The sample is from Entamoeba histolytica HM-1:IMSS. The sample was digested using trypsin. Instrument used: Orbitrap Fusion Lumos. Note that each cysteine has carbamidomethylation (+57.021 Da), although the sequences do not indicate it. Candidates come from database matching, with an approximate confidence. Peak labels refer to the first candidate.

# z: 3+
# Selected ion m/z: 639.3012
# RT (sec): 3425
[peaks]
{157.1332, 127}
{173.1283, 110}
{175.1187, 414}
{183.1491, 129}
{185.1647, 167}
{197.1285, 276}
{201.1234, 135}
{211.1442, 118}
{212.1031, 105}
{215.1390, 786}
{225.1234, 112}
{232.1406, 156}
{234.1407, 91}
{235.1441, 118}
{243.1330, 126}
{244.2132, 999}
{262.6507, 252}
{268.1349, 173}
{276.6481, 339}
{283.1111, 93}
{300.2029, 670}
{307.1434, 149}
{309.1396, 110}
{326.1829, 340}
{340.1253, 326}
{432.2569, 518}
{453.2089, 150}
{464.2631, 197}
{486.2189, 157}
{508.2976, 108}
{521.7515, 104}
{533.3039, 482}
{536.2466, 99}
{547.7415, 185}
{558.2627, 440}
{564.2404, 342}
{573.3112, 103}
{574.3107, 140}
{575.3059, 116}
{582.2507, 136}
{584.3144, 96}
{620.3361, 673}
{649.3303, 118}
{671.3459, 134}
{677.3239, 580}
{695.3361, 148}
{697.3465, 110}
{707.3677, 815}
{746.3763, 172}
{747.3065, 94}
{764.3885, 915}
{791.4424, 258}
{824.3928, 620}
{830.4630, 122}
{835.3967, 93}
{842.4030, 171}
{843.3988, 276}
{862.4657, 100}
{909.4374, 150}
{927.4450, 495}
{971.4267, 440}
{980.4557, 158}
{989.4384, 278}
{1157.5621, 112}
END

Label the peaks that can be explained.
m/z 175.1187: y1 +R
m/z 432.2569: y4 +GTV
m/z 533.3039: y5 +T
m/z 620.3361: y6 +S
m/z 707.3677: y7 +S
m/z 764.3885: y8 +G
m/z 927.4450: y9 +Y
m/z 243.1330: b2 +EL
m/z 582.2507: b5 +SDH
m/z 695.3361: b6 +I
m/z 842.4030: b7 +F
m/z 989.4384: b8 +M[Oxidation]
m/z 746.3763: y8-H2O
m/z 909.4374: y9-H2O
m/z 1157.5621: y11-CH4SO
m/z 225.1234: b2-H2O
m/z 564.2404: b5-H2O
m/z 677.3239: b6-H2O
m/z 824.3928: b7-H2O
m/z 971.4267: b8-H2O
m/z 486.2189: b8-H2O++
m/z 215.1390: a2
m/z 173.1283: internal LS-CO
m/z 201.1234: internal LS
m/z 340.1253: internal SDH
m/z 453.2089: internal LSDH

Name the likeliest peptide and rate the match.
ELSDHIFM[Oxidation]YGSSTGTVR
P(correct): 99%

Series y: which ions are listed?
y1, y4, y5, y6, y7, y8 and y9.